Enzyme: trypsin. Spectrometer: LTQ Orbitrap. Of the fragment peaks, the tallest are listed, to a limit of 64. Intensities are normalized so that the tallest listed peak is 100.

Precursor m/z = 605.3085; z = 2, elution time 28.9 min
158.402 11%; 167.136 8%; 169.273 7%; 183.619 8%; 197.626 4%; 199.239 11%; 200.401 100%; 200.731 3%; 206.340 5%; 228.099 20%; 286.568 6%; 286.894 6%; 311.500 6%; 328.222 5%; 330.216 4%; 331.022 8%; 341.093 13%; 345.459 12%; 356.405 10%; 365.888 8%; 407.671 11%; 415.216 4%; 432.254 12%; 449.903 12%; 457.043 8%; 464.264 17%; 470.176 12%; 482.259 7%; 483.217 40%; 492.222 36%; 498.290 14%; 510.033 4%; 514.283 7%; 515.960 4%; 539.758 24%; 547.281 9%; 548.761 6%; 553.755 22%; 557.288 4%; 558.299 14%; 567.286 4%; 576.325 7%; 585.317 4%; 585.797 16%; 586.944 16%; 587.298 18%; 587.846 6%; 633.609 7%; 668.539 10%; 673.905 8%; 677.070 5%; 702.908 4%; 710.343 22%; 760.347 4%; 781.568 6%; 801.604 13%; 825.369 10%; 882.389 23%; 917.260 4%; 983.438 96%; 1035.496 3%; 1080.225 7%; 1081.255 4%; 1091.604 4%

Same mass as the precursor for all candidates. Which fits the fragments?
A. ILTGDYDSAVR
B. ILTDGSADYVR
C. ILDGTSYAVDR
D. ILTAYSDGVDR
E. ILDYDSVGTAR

Select A (ILTGDYDSAVR).

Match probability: 99%
Interpreted peaks: 432.254 = y4; 547.281 = y5 +D; 710.343 = y6 +Y; 825.369 = y7 +D; 882.389 = y8 +G; 983.438 = y9 +T; 492.222 = y9^2; 548.761 = y10^2 +L; 328.222 = b3 +ILT; 1035.496 = b10; 483.217 = y9-H2O^2; 539.758 = y10-H2O^2; 482.259 = b5-H2O; 760.347 = b7-H2O